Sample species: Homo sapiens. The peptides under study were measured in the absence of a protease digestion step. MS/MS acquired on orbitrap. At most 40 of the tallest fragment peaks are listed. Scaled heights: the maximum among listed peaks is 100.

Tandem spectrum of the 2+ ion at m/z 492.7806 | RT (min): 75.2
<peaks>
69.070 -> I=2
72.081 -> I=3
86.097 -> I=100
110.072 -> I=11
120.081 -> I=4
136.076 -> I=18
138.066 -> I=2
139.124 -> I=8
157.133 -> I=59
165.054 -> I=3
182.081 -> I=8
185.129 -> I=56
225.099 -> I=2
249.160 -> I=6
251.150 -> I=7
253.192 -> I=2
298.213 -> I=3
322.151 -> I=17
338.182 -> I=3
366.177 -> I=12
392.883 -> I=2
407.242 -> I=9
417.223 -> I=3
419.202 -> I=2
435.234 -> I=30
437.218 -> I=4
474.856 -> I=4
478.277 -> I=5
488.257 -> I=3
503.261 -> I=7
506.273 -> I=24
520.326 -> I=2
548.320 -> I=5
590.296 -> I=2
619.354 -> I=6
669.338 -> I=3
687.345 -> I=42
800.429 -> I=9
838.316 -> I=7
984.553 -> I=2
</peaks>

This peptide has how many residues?
A total of 9 residues.

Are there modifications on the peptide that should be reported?
None.

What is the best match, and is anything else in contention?
AIIPSHLAY (very high)

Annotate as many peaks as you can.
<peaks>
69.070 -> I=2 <n/a>
72.081 -> I=3 <n/a>
86.097 -> I=100 <immonium L/I>
110.072 -> I=11 <immonium H>
120.081 -> I=4 <n/a>
136.076 -> I=18 <immonium Y>
138.066 -> I=2 <n/a>
139.124 -> I=8 <n/a>
157.133 -> I=59 <a2>
165.054 -> I=3 <n/a>
182.081 -> I=8 <y1>
185.129 -> I=56 <b2>
225.099 -> I=2 <internal SH>
249.160 -> I=6 <n/a>
251.150 -> I=7 <internal HL>
253.192 -> I=2 <n/a>
298.213 -> I=3 <b3>
322.151 -> I=17 <internal PSH>
338.182 -> I=3 <internal SHL>
366.177 -> I=12 <n/a>
392.883 -> I=2 <n/a>
407.242 -> I=9 <n/a>
417.223 -> I=3 <n/a>
419.202 -> I=2 <n/a>
435.234 -> I=30 <internal IPSH>
437.218 -> I=4 <n/a>
474.856 -> I=4 <n/a>
478.277 -> I=5 <n/a>
488.257 -> I=3 <n/a>
503.261 -> I=7 <y4>
506.273 -> I=24 <internal PSHLA>
520.326 -> I=2 <n/a>
548.320 -> I=5 <n/a>
590.296 -> I=2 <y5>
619.354 -> I=6 <b6>
669.338 -> I=3 <y6-H2O>
687.345 -> I=42 <y6>
800.429 -> I=9 <y7>
838.316 -> I=7 <n/a>
984.553 -> I=2 <precursor>
</peaks>

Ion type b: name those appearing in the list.
b2, b3 and b6.

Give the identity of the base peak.
m/z 86.097 = immonium L/I; the immonium ion of leucine or isoleucine.

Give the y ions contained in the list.
y1, y4, y5, y6 and y7.

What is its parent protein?
Peptidyl-prolyl cis-trans isomerase FKBP11 (FKBP11, Q9NYL4), residues 111 to 119.